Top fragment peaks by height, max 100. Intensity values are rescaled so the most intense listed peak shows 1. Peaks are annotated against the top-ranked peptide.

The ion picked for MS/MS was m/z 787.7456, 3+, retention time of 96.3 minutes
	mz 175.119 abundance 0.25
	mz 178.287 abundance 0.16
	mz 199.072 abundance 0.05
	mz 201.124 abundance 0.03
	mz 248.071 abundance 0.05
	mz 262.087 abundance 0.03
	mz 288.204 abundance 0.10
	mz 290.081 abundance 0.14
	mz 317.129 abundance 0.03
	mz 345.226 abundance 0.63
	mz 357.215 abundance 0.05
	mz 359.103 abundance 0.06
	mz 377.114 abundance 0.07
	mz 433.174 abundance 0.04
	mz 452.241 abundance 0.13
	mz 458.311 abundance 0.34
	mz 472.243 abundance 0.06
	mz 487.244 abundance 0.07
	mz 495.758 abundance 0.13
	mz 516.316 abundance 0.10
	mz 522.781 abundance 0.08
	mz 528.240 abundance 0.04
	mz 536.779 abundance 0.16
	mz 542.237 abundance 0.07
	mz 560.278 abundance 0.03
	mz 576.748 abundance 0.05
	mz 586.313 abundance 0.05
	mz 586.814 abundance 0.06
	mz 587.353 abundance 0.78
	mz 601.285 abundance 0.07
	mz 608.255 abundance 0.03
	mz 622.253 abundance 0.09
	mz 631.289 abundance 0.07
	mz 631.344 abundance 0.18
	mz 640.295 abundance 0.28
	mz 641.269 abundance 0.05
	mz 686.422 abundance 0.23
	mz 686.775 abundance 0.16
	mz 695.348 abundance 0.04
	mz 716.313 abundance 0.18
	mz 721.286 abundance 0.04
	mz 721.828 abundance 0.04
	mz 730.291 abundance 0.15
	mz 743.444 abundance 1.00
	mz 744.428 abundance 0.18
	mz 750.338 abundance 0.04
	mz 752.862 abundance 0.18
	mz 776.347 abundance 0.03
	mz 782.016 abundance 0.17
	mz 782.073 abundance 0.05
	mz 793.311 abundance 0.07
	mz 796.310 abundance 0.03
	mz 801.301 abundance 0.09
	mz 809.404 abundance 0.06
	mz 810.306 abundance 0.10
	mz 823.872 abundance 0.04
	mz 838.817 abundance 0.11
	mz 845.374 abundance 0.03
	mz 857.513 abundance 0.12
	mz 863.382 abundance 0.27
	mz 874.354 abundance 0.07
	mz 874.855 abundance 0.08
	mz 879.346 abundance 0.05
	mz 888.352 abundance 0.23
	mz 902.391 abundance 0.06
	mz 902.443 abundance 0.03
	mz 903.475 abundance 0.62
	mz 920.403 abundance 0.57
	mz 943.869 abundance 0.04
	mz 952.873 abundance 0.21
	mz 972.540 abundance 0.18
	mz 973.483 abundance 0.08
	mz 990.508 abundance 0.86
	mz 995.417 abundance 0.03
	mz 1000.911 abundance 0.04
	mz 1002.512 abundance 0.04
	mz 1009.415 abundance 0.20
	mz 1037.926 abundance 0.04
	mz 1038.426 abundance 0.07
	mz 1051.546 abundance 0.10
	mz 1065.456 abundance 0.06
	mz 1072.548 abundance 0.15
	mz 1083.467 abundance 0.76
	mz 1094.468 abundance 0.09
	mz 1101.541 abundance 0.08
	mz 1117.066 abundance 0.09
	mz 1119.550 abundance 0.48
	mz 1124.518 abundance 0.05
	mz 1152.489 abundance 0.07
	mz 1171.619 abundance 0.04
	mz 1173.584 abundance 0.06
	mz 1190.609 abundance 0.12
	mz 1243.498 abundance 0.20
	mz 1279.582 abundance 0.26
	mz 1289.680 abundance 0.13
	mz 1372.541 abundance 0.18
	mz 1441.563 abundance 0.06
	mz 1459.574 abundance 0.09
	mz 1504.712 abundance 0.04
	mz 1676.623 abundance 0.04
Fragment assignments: 175.119 (y1 +R), 288.204 (y2 +I), 516.316 (y4 +EV), 631.344 (y5 +D), 744.428 (y6 +L), 857.513 (y7 +I), 972.540 (y8 +D), 1190.609 (y9 +W(diox)), 1289.680 (y10 +V), 1051.546 (y17^2), 1117.066 (y18^2 +M), 902.443 (b7), 973.483 (b8 +A), 487.244 (b8^2), 1072.548 (b9 +V), 536.779 (b9^2), 1171.619 (b10 +V), 586.313 (b10^2), 695.348 (b11^2 +W(diox)), 1504.712 (b12 +D), 752.862 (b12^2), 809.404 (b13^2 +I), 1173.584 (y9-NH3), 782.073 (precursor-NH3^3), 586.814 (b10^2 iso1)
Suggested sequence: KMVEREEAVVW(diox)DILDEVIR (prob. 90%)
Modified residues: dioxidation on W11; Calculated monoisotopic mass: 2360.2046 Da; Precursor mass error: +4.4 ppm; Matched intensity: 18%; Protein match: DNA-directed RNA polymerase subunit beta' (rpoC, P0A8T8); Residues: 399-417; Organism: Escherichia coli; Residues whose order the peaks leave open: V3-E7, E16-V17

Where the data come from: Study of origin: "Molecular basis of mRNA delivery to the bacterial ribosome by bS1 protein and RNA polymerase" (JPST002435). Sample source (organism): Escherichia coli. Experimental condition: fraction: peptide SEC fraction 9. Digested with trypsin. Which instrument and fragmentation? Orbitrap Fusion Lumos and HCD.